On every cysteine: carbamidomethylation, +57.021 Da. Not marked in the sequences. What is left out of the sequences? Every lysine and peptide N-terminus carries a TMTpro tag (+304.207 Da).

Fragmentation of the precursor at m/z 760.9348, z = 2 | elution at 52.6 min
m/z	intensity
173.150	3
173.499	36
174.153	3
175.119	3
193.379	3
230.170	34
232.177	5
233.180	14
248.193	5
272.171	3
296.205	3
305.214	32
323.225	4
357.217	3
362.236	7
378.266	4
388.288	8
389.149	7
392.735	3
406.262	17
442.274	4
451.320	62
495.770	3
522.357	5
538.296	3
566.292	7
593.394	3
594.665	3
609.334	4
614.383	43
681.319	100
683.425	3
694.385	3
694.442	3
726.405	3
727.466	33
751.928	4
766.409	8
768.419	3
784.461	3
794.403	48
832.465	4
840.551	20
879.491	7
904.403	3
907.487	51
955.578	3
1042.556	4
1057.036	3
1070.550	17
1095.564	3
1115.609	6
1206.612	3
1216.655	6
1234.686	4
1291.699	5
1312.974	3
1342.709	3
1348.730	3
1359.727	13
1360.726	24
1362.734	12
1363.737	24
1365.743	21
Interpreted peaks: 305.21 tag ion, 378.27 a1, 389.15 int CDI, 406.26 b1, 451.32 y1, 538.30 a2, 566.29 b2, 614.38 y2, 681.32 b3, 727.47 y3, 751.93 precursor-H2O²⁺, 766.41 a4, 794.40 b4, 840.55 y4, 879.49 a5, 907.49 b5, 955.58 y5, 1042.56 a6, 1070.55 b6, 1115.61 y6
Sequence: TCDILYK (prob. 99%)
Modified residues: only the fixed ones
Calculated monoisotopic mass: 1519.8565 Da
Explained intensity: 60%
Backbone bonds with an ion: 6 of 6
Observed mass: 1519.855 Da
Order not fixed by the main ion series: none

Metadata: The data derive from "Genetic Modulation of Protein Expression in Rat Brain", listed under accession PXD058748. Derived from Rattus norvegicus. Experimental condition: material: whole brain. Proteins were proteolysed with trypsin. Precursors were fragmented using HCD; instrument: Orbitrap Fusion.